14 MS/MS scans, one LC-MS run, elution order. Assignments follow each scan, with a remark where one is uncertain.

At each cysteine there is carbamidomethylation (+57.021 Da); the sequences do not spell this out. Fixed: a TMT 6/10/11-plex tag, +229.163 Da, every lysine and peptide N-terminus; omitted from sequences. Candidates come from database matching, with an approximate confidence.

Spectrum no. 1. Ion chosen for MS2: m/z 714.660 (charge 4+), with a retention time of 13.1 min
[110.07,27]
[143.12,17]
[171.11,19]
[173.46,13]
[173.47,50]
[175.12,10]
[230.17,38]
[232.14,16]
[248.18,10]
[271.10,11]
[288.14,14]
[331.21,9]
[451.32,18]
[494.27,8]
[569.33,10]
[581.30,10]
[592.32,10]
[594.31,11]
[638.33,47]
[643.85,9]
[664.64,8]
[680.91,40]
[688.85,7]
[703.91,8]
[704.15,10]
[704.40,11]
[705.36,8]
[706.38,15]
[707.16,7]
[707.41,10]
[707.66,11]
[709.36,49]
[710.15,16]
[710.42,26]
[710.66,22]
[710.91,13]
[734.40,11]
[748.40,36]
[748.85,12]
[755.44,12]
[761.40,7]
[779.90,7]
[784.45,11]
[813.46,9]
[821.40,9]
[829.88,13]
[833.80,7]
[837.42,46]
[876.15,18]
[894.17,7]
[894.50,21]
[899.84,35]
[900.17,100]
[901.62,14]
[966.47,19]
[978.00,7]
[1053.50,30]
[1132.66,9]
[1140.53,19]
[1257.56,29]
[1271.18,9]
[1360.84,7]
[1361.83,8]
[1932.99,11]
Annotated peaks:
901.62 → y4
451.32 → y4++
680.91 → y9++
1132.66 → y16++
755.44 → y16+++
784.45 → y17+++
813.46 → y18+++
592.32 → b4
748.40 → b11++
978.00 → b16++
710.15 → precursor-H2O++++
230.17 → tag ion
Candidate sequences:
1. STSSPSSSSTKPSSSTPAKK | highly likely
Organism: Chaetomium thermophilum

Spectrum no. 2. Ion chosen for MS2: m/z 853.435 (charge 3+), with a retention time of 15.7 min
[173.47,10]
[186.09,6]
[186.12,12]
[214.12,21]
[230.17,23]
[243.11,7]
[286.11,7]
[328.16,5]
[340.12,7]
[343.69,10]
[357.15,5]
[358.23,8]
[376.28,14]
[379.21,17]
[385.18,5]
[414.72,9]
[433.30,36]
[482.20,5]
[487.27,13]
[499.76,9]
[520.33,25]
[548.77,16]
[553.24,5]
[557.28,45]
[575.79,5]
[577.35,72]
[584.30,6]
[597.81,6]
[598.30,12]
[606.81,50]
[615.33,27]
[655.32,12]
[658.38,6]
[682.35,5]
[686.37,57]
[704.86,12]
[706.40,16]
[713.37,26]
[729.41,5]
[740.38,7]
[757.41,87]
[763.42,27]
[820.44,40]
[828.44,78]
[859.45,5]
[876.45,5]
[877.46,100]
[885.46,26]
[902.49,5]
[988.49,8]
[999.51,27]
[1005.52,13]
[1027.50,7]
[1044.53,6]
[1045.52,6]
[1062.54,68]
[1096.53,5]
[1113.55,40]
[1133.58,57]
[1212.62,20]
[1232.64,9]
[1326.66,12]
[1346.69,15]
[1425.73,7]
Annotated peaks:
376.28 → y1
433.30 → y2
520.33 → y3
577.35 → y4
706.40 → y5
763.42 → y6
820.44 → y7
877.46 → y8
1005.52 → y9
1062.54 → y10
1133.58 → y11
1232.64 → y12
1346.69 → y13
358.23 → b1
487.27 → b2
615.33 → b3
686.37 → b4
757.41 → b5
828.44 → b6
885.46 → b7
999.51 → b8
1113.55 → b9
1212.62 → b10
1326.66 → b11
1425.73 → b12
859.45 → y8-H2O
988.49 → y9-NH3
1044.53 → y10-H2O
1045.52 → y10-NH3
598.30 → b3-NH3
740.38 → b5-NH3
1096.53 → b9-NH3
658.38 → a4
729.41 → a5
186.09 → internal GQ
186.12 → internal NV-CO
214.12 → internal NV
243.11 → internal AGN
286.11 → internal GNN
328.16 → internal NNV
357.15 → internal AGNN
385.18 → internal GNNV
230.17 → tag ion
Candidate sequences:
1. QEQAAAGNNVNVAGQGGGEGSGK | almost certain
Organism: Chaetomium thermophilum

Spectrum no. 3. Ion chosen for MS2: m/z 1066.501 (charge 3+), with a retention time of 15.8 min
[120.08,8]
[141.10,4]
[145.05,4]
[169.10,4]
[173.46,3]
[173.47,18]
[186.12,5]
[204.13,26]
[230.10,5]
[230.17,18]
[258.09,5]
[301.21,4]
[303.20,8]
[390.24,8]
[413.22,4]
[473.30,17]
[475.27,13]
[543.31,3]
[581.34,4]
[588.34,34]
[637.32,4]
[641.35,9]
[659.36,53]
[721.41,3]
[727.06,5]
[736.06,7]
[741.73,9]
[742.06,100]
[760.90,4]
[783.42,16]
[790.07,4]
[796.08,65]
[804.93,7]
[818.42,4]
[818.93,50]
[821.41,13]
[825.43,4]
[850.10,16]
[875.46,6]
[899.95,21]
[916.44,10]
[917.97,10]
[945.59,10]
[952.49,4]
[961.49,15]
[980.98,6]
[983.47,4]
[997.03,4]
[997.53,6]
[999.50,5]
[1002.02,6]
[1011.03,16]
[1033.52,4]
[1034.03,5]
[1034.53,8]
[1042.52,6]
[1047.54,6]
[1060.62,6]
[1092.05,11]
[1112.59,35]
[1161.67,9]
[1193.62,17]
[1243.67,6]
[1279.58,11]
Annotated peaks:
659.36 → y7
999.50 → y10
1112.59 → y11
641.35 → y7-H2O
1034.53 → y19-H2O++
120.08 → imm. F
230.17 → tag ion
Candidate sequences:
1. GDEDTMSFWMAGVRSWLENPGAADGLR | about even
2. MAARNFAGGM(ox)RSDEFDTMMSWVVSVR via the M+1 peak | less likely

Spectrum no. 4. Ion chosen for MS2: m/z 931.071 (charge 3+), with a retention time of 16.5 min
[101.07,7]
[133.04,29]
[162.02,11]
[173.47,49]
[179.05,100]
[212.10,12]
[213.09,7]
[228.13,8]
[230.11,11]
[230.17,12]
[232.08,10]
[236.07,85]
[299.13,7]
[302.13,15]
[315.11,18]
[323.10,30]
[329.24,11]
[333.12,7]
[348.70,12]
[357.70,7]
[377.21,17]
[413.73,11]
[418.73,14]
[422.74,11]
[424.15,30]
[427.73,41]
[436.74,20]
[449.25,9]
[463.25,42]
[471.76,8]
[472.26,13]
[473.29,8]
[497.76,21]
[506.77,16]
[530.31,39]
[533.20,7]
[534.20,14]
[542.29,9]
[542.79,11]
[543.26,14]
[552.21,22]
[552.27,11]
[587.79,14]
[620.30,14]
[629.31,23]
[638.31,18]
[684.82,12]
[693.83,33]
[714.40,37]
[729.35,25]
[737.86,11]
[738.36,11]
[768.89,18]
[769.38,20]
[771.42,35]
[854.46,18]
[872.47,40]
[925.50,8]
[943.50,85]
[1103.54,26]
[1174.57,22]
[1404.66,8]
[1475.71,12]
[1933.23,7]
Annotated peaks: none
Candidate sequences: unknown

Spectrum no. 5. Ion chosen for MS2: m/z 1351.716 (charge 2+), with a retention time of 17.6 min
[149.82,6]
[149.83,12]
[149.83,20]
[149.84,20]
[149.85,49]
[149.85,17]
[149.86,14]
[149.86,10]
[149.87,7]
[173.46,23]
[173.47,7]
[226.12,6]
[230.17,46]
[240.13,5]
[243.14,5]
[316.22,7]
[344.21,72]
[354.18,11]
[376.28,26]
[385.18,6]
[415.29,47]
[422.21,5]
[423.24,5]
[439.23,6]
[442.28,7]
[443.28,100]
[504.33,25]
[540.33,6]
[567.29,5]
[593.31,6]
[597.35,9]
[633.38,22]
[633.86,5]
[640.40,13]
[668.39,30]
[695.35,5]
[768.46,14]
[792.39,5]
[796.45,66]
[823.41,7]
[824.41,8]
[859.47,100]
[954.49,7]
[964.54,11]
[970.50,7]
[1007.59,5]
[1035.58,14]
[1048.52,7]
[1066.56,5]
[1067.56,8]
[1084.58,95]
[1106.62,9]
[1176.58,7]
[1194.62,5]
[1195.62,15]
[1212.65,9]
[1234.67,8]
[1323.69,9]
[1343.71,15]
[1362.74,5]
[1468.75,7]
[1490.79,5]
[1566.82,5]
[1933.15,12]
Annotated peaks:
376.28 → y1
504.33 → y2
633.38 → y3
859.47 → y5
1084.58 → y7
1212.65 → y8
1468.75 → y10
344.21 → b1
443.28 → b2
540.33 → b3
597.35 → b4
668.39 → b5
796.45 → b6
964.54 → b8
1035.58 → b9
1106.62 → b10
1234.67 → b11
1362.74 → b12
1490.79 → b13
970.50 → y6-NH3
1066.56 → y7-H2O
1067.56 → y7-NH3
1194.62 → y8-H2O
1195.62 → y8-NH3
1323.69 → y9-NH3
316.22 → a1
415.29 → a2
640.40 → a5
768.46 → a6
1007.59 → a9
226.12 → internal QP
240.13 → internal PAA
354.18 → internal QQP
385.18 → internal QQQ
439.23 → internal PAAAQ
567.29 → internal PAAAQQ
230.17 → tag ion
Candidate sequences:
1. NVPGAQPAAAQQQQPQPEEQK | almost certain
Organism: Chaetomium thermophilum

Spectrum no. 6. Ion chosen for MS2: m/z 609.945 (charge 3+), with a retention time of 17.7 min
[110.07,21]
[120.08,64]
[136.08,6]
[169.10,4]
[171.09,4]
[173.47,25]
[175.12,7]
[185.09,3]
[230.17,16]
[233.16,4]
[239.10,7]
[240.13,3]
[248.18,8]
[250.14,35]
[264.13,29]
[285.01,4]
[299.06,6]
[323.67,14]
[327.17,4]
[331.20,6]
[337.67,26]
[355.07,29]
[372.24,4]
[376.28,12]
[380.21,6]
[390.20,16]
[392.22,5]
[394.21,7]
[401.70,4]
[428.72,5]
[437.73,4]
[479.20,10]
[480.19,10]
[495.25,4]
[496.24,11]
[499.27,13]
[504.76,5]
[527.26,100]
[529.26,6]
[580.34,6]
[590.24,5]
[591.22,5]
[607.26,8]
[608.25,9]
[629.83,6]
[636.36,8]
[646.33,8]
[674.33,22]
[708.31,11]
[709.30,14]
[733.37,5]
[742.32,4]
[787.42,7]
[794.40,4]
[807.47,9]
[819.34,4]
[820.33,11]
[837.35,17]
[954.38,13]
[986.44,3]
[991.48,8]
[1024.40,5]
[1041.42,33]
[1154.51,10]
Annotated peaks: none
Candidate sequences: no confident match

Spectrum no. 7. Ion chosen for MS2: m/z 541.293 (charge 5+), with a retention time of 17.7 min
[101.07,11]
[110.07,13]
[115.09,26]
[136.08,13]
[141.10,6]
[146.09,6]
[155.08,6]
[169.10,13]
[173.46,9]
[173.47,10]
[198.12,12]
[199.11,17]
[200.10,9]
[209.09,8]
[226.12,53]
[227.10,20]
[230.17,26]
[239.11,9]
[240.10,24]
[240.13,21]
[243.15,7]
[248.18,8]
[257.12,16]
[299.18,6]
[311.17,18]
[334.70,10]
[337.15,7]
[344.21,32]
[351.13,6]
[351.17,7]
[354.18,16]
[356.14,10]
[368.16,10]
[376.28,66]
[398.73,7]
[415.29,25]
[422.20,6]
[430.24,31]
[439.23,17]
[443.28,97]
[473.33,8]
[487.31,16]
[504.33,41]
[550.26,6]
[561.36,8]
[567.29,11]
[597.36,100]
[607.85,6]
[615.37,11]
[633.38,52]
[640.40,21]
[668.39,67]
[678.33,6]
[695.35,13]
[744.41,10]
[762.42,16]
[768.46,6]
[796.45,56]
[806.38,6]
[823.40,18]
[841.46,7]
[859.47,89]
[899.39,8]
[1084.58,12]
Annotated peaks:
376.28 → y1
504.33 → y2
633.38 → y3
762.42 → y4
859.47 → y5
430.24 → y5++
1084.58 → y7
344.21 → b1
443.28 → b2
597.36 → b4
668.39 → b5
796.45 → b6
487.31 → y2-NH3
615.37 → y3-H2O
744.41 → y4-H2O
841.46 → y5-H2O
415.29 → a2
640.40 → a5
768.46 → a6
141.10 → internal PA-CO
155.08 → internal PG
169.10 → internal PA
198.12 → internal QP-CO
199.11 → internal PE-CO
200.10 → internal AQ
209.09 → internal PE-H2O
226.12 → internal QP
227.10 → internal PE
240.13 → internal PAA
257.12 → internal QQ
311.17 → internal PAAA
354.18 → internal QQP
356.14 → internal PEE
439.23 → internal PAAAQ
567.29 → internal PAAAQQ
101.07 → imm. Q
230.17 → tag ion
Candidate sequences:
1. NVPGAQPAAAQQQQPQPEEQK | almost certain
Organism: Chaetomium thermophilum

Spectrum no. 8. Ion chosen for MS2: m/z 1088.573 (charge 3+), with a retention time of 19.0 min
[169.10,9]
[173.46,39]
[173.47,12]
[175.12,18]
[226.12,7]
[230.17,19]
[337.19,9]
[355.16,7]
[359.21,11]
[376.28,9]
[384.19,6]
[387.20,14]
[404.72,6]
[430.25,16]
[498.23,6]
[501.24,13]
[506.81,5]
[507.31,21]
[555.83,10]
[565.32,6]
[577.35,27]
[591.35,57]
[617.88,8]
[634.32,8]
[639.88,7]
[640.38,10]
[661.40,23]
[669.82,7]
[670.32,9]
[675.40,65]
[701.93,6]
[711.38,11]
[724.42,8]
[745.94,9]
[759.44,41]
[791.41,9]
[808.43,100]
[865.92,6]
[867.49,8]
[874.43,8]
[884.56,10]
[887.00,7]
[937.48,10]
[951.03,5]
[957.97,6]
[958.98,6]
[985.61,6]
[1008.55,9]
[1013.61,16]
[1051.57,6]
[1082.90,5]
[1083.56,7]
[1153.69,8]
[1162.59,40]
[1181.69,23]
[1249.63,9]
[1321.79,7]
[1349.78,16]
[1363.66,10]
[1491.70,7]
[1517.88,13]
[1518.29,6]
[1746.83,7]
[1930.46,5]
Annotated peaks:
175.12 → y1
387.20 → y3
501.24 → y4
711.38 → y6
808.43 → y7
404.72 → y7++
937.48 → y8
1162.59 → y10
1249.63 → y11
1363.66 → y12
1746.83 → y16
957.97 → y18++
359.21 → b1
430.25 → b2
884.56 → b4
1013.61 → b5
507.31 → b5++
555.83 → b6++
1181.69 → b7
591.35 → b7++
639.88 → b8++
1349.78 → b9
675.40 → b9++
1517.88 → b11
759.44 → b11++
887.00 → b14++
951.03 → b15++
1051.57 → b17++
791.41 → y7-NH3
985.61 → a5
1153.69 → a7
1321.79 → a9
1082.90 → precursor-NH3+++
169.10 → internal AP
226.12 → internal PQ
337.19 → internal PAPA
355.16 → internal PQE
384.19 → internal PSAQ
498.23 → internal PSAQN
634.32 → internal PPINPD
230.17 → tag ion
640.38 → b8++ M+1
Candidate sequences:
1. EAPKEPAPAPAPSAQNSPQEPPINPDR | almost certain
Organism: Chaetomium thermophilum

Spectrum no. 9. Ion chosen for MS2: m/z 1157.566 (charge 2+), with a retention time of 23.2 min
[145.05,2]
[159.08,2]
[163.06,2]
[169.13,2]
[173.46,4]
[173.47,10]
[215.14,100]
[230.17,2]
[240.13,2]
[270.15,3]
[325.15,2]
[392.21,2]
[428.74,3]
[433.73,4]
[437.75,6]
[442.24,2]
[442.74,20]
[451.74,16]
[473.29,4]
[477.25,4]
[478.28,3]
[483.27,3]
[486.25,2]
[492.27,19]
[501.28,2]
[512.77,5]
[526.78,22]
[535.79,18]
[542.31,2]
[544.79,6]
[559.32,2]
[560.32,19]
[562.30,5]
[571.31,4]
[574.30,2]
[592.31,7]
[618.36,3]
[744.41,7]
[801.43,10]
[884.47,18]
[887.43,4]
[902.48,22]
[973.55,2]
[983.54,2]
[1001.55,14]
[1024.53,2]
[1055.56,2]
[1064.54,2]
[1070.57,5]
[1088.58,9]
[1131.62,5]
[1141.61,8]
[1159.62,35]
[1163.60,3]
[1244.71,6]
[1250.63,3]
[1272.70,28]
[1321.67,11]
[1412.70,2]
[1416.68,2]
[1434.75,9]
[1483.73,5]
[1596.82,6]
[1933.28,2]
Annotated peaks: none
Candidate sequences: no peptide assigned

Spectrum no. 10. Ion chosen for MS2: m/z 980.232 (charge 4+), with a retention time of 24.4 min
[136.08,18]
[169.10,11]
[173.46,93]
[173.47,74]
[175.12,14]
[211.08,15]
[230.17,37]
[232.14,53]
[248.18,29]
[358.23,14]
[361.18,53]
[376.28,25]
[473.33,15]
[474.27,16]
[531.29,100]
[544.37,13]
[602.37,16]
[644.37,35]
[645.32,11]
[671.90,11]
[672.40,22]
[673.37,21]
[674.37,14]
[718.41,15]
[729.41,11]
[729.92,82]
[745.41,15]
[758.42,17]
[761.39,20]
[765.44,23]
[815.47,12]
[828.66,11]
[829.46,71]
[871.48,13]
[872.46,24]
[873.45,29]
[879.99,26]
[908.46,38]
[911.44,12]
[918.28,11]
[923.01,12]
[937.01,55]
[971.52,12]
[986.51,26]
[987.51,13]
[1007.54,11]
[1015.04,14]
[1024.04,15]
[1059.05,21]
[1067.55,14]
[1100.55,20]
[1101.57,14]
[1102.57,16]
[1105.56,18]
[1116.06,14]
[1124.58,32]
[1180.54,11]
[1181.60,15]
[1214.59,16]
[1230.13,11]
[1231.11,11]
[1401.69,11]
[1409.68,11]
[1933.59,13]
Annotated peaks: none
Candidate sequences: no reliable match

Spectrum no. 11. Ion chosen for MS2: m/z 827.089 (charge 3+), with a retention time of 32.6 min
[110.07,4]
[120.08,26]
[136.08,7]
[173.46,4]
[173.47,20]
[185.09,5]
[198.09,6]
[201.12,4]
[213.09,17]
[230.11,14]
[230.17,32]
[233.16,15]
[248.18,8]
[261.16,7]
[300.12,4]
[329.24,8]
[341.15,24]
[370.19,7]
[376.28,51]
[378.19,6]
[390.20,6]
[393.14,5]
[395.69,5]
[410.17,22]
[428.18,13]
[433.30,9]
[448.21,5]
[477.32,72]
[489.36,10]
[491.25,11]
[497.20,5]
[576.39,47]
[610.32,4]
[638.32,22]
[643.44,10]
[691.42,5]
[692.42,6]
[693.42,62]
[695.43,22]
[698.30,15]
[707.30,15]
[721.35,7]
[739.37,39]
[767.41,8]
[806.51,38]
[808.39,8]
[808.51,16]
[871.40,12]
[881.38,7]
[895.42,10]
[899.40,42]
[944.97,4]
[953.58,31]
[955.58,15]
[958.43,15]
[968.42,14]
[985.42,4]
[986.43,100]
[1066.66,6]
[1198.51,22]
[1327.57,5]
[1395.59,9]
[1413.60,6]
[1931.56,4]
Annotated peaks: none
Candidate sequences: no reliable match

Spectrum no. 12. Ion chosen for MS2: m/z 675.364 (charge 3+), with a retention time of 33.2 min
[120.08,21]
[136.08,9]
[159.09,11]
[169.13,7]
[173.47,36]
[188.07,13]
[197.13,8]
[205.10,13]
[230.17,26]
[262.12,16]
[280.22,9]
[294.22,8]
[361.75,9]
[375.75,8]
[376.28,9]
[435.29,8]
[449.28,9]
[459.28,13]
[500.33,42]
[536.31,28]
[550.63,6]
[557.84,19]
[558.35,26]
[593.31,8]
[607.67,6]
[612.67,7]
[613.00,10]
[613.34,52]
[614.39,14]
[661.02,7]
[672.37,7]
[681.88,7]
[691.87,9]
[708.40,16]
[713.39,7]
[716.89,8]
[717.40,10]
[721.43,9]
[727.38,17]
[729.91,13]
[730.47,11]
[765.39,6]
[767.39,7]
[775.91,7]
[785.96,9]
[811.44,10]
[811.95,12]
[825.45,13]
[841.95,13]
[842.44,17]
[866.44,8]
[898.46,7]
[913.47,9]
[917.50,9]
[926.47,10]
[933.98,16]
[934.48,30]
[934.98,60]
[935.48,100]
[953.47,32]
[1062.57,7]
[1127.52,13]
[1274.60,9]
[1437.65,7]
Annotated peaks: none
Candidate sequences: no peptide assigned

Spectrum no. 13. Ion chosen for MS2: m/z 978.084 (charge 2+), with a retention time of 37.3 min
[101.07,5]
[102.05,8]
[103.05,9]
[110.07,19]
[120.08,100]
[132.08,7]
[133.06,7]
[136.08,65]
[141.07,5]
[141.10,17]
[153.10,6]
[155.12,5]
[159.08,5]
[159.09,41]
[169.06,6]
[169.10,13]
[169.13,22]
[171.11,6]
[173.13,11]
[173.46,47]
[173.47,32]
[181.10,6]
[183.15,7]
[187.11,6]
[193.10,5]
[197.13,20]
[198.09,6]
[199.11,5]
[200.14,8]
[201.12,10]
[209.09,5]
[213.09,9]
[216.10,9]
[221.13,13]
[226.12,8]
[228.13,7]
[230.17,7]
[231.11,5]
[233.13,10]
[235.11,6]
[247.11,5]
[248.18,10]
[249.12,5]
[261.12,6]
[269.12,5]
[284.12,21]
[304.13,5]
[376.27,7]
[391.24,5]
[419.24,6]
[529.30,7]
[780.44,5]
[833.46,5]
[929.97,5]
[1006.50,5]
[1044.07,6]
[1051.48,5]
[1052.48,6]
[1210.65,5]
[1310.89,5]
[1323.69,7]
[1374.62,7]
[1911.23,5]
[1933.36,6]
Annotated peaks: none
Candidate sequences: unidentified

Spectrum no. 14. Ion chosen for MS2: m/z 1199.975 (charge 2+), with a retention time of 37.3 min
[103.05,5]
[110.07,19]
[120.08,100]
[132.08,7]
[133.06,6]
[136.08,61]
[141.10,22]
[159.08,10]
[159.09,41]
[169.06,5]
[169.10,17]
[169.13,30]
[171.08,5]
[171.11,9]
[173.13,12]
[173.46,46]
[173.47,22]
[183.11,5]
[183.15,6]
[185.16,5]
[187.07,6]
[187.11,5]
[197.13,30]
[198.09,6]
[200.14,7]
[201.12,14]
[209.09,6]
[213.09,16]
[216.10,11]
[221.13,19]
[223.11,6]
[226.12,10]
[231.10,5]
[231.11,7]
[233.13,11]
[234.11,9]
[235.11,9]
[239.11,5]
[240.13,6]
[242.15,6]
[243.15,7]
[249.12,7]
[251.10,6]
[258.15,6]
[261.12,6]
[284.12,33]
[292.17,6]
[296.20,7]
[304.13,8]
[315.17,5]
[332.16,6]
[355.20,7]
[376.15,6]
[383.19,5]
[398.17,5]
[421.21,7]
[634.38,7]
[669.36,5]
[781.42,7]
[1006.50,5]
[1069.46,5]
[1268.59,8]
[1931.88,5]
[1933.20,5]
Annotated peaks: none
Candidate sequences: no reliable match

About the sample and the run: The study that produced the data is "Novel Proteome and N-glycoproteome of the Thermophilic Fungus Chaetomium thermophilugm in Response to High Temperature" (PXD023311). Sample organism: Thermochaetoides thermophila. The sample: strain: CGMCC 3.17990; material: mycelium; medium: CCM medium; time: 3 days growth; temperature: 30, 50 and 55 °C mixed in one TMT set; fraction: 3. Cleavage enzyme: trypsin. The instrument was Q Exactive Plus, and the fragmentation method was HCD.